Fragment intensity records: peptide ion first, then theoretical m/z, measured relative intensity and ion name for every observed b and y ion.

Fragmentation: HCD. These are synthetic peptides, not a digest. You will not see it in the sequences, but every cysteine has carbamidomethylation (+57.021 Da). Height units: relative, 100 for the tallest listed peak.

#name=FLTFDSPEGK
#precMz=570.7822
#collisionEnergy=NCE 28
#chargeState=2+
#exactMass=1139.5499
204.134 6.0 (y2)
261.160 32.0 (b2)
362.207 8.0 (b3)
390.182 2.0 (y7++)
430.230 10.0 (y4)
440.706 4.0 (y8++)
497.248 1.0 (y9++)
517.262 14.0 (y5)
632.289 21.0 (y6)
779.357 27.0 (y7)
880.405 100.0 (y8)
993.489 7.0 (y9)
//

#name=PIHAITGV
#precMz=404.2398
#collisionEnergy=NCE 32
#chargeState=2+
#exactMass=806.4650
118.086 64.0 (y1)
175.108 77.0 (y2)
210.124 4.0 (b4++)
211.144 4.0 (b2)
266.666 2.0 (b5++)
276.155 19.0 (y3)
317.190 4.0 (b6++)
345.700 8.0 (b7++)
348.203 61.0 (b3)
419.240 100.0 (b4)
532.324 23.0 (b5)
597.336 1.0 (y6)
633.372 5.0 (b6)
690.393 14.0 (b7)
//

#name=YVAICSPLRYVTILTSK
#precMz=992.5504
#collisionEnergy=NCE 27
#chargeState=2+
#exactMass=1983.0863
234.145 50.0 (y2)
335.193 100.0 (y3)
448.277 100.0 (y4)
712.374 50.0 (b12++)
861.485 50.0 (y15++)
1536.824 100.0 (b13)
1537.841 50.0 (y13)
1649.908 50.0 (b14)
//

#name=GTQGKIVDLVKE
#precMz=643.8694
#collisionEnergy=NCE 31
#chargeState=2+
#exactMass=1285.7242
148.060 3.0 (y1)
159.076 5.0 (b2)
276.155 100.0 (y2)
287.135 5.0 (b3)
344.156 6.0 (b4)
375.224 11.0 (y3)
400.219 4.0 (b8++)
456.761 3.0 (b9++)
472.251 9.0 (b5)
488.308 15.0 (y4)
500.806 2.0 (y9++)
564.835 10.0 (y10++)
570.343 2.0 (b11++)
585.336 17.0 (b6)
603.335 9.0 (y5)
615.359 5.0 (y11++)
684.404 17.0 (b7)
702.403 10.0 (y6)
799.431 26.0 (b8)
815.487 15.0 (y7)
912.515 34.0 (b9)
943.582 3.0 (y8)
1000.604 18.0 (y9)
1011.583 57.0 (b10)
1128.662 3.0 (y10)
//

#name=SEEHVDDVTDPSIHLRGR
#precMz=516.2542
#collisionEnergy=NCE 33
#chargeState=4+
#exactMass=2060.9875
175.119 1.0 (y1)
217.082 4.0 (b2)
312.523 10.0 (y8+++)
319.696 1.0 (y5++)
376.238 3.0 (y6++)
406.656 3.0 (b7++)
419.754 9.0 (y7++)
468.280 100.0 (y8++)
483.183 5.0 (b4)
506.715 1.0 (b9++)
525.794 8.0 (y9++)
576.318 16.0 (y10++)
582.252 4.0 (b5)
625.852 1.0 (y11++)
683.365 1.0 (y12++)
697.279 2.0 (b6)
740.879 1.0 (y13++)
812.306 22.0 (b7)
911.374 5.0 (b8)
//

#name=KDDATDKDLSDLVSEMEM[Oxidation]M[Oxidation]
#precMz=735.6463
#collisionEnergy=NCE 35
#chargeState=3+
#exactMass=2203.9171
166.053 100.0 (y1)
244.129 10.0 (b2)
313.089 37.0 (y2)
359.156 5.0 (b3)
442.131 4.0 (y3)
445.199 4.0 (b8++)
501.741 4.0 (b9++)
531.241 5.0 (b5)
545.257 4.0 (b10++)
573.172 4.0 (y4)
602.770 17.0 (b11++)
646.268 10.0 (b6)
659.312 11.0 (b12++)
708.846 6.0 (b13++)
752.362 4.0 (b14++)
774.363 4.0 (b7)
816.884 5.0 (b15++)
889.390 6.0 (b8)
1204.533 7.0 (b11)
//

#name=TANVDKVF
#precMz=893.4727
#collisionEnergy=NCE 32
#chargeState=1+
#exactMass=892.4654
173.092 12.0 (b2)
287.135 98.0 (b3)
386.203 51.0 (b4)
393.250 21.0 (y3)
501.230 45.0 (b5)
508.277 14.0 (y4)
629.325 26.0 (b6)
728.394 100.0 (b7)
//

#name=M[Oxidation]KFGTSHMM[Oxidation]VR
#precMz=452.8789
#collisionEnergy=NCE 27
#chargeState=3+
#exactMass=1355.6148
175.119 11.0 (y1)
274.187 3.0 (y2)
276.138 11.0 (b2)
276.635 2.0 (y4++)
334.657 1.0 (b6++)
345.165 19.0 (y5++)
388.681 11.0 (y6++)
403.187 10.0 (b7++)
421.223 12.0 (y3)
423.206 7.0 (b3)
439.205 8.0 (y7++)
467.715 41.0 (y8++)
468.707 7.0 (b8++)
541.250 100.0 (y9++)
552.263 33.0 (y4)
581.275 2.0 (b5)
605.297 16.0 (y10++)
668.307 5.0 (b6)
689.322 7.0 (y5)
776.354 3.0 (y6)
805.366 1.0 (b7)
934.423 5.0 (y8)
//

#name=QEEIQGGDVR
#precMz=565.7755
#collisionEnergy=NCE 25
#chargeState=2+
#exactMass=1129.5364
175.119 7.0 (y1)
258.108 22.0 (b2)
274.187 73.0 (y2)
316.162 8.0 (y6++)
372.704 12.0 (y7++)
387.151 18.0 (b3)
389.214 4.0 (y3)
437.225 1.0 (y8++)
446.236 10.0 (y4)
500.235 10.0 (b4)
503.257 100.0 (y5)
628.294 3.0 (b5)
631.316 66.0 (y6)
744.400 15.0 (y7)
857.364 3.0 (b8)
873.442 19.0 (y8)
1002.485 3.0 (y9)
//

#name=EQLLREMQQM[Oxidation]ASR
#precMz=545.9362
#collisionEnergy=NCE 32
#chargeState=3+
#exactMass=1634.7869
175.119 12.0 (y1)
258.108 21.0 (b2)
262.151 14.0 (y2)
333.188 33.0 (y3)
368.674 3.0 (y6++)
480.223 37.0 (y4)
576.766 40.0 (y9++)
608.282 36.0 (y5)
633.308 59.0 (y10++)
689.850 100.0 (y11++)
736.341 15.0 (y6)
753.879 4.0 (y12++)
769.420 3.0 (b6)
900.461 3.0 (b7)
//

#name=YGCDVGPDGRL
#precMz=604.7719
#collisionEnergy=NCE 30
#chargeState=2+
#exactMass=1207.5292
221.092 8.0 (b2)
345.224 20.0 (y3)
381.123 14.0 (b3)
460.251 2.0 (y4)
494.729 5.0 (y9++)
496.150 22.0 (b4)
539.225 1.0 (b10++)
557.304 23.0 (y5)
595.218 6.0 (b5)
614.326 100.0 (y6)
652.240 2.0 (b6)
713.394 25.0 (y7)
828.421 21.0 (y8)
988.452 7.0 (y9)
1045.473 14.0 (y10)
//

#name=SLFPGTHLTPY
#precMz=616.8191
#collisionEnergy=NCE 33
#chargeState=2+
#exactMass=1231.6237
182.081 4.0 (y1)
201.123 62.0 (b2)
279.134 100.0 (y2)
348.192 7.0 (b3)
380.182 8.0 (y3)
443.227 13.0 (y8++)
516.761 3.0 (y9++)
630.325 3.0 (y5)
731.372 1.0 (y6)
740.373 4.0 (b7)
788.394 4.0 (y7)
853.457 4.0 (b8)
885.446 57.0 (y8)
954.504 12.0 (b9)
1032.515 14.0 (y9)
//